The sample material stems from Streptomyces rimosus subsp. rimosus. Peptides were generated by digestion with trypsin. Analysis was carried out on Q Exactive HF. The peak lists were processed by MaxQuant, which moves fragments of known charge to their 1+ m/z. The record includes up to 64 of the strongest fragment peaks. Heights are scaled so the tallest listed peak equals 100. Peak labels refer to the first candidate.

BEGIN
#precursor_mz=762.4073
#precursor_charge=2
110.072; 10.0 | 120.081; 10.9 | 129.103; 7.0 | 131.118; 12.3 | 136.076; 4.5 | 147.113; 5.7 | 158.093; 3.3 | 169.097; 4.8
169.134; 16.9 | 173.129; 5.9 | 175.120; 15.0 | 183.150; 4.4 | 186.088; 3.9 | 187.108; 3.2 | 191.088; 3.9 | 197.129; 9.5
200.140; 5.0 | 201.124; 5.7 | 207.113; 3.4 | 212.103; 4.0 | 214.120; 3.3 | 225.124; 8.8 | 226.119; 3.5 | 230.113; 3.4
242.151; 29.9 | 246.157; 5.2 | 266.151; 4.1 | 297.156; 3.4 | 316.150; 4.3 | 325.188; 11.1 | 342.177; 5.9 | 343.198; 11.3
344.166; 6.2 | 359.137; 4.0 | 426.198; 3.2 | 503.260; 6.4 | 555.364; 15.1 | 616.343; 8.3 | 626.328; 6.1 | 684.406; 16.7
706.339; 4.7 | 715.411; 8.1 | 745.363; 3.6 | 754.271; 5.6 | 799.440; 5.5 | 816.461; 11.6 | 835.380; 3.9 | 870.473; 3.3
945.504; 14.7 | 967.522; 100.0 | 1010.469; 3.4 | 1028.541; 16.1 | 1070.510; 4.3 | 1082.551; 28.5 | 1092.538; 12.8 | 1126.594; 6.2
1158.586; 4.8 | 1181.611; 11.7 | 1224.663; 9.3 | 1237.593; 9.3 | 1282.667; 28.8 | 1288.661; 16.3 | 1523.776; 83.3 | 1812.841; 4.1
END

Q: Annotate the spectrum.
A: y1 175.12; y2 246.16; y5 555.36; y6 684.41; y7 799.44; y8 870.47; y9 967.52; y10 1082.55; y11 1181.61; y12 1282.67; b2 242.15; b3 343.20; y1-NH3 158.09; b2-NH3 225.12; b3-H2O 325.19; PA internal 169.10; TV-CO internal 173.13; TV internal 201.12; QT-H2O internal 212.10; QT internal 230.11; TVD internal 316.15

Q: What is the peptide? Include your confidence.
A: IQTVDPADEPLVAR
Certainty: near certain

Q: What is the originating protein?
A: Decarbamoylnovobiocin carbamoyltransferase (novN, A0ABY3YVV6), residues 474 to 487.